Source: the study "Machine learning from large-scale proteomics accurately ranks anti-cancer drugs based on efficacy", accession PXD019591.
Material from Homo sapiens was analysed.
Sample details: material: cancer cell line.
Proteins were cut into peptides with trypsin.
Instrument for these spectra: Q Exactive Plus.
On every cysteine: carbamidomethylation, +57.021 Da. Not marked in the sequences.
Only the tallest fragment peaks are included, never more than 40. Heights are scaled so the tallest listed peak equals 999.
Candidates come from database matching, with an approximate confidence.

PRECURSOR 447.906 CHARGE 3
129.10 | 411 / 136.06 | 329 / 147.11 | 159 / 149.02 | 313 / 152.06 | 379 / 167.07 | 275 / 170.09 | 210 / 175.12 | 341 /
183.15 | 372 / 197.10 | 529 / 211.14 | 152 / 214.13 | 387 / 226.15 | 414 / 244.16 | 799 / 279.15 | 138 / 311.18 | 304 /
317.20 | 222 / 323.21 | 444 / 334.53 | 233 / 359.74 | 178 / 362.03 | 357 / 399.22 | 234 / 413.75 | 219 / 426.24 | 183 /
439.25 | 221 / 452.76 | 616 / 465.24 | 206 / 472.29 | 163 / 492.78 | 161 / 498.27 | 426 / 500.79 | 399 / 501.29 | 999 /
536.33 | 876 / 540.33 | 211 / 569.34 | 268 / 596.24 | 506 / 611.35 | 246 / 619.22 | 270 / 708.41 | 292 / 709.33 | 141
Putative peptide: GRPPKPLGGGT[Phospho]PK [99%]
Modified residues: phosphorylation on T11
Chemical formula: C56H97N18O18P
Theoretical neutral mass: 1340.6966 Da
Intensity explained: 45%
Bond coverage: 7 of 12
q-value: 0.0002
From protein: Sister chromatid cohesion protein PDS5 homolog B (PDS5B, Q9NTI5)
Matched peaks:
* 129.10 = y1-H2O+
* 147.11 = y1+
* 197.10 = b2-NH3+
* 214.13 = b2+
* 244.16 = y2+
* 311.18 = b3+
* 317.20 = b6++
* 323.21 = int(PPK)
* 498.27 = y6-H3PO4+
* 500.79 = b11-H3PO4++
* 536.33 = b5+
* 596.24 = y6+
* 611.35 = y7-H3PO4+
* 708.41 = y8-H3PO4+
* 709.33 = y7+